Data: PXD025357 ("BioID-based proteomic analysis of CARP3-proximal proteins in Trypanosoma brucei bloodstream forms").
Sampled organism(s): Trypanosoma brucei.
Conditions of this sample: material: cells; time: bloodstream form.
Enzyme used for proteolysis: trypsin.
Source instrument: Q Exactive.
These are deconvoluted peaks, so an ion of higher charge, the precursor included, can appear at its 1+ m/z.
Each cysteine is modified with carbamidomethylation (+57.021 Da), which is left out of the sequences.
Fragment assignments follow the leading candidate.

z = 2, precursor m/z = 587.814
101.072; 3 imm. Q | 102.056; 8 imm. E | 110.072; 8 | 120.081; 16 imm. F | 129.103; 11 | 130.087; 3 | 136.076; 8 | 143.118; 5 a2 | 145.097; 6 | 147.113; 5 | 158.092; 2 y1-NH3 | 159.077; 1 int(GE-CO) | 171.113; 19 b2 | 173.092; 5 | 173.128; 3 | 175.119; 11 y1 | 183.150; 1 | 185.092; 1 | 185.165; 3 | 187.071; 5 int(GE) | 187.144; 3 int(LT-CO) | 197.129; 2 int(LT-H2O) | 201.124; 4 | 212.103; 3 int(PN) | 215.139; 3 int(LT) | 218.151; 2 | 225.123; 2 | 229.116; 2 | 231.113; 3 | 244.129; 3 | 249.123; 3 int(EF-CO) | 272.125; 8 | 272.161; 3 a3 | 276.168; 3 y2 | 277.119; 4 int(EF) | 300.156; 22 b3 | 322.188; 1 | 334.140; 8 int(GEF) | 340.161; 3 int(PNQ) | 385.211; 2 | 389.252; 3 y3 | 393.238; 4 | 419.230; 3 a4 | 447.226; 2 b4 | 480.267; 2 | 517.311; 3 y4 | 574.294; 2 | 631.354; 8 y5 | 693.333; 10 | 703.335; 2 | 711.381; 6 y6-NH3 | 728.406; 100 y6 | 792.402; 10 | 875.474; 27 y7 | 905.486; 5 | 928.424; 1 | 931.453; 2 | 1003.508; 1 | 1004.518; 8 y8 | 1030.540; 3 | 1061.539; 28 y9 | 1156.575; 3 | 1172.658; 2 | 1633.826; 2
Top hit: IGEFPNQLTR [very high, 99%]
Calculated mass: 1173.6142 Da
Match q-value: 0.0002
From protein: ATP-dependent protease subunit HslV (HslV, Q383Q5)
Protein positions: 83-92
Measured neutral mass: 1173.613 Da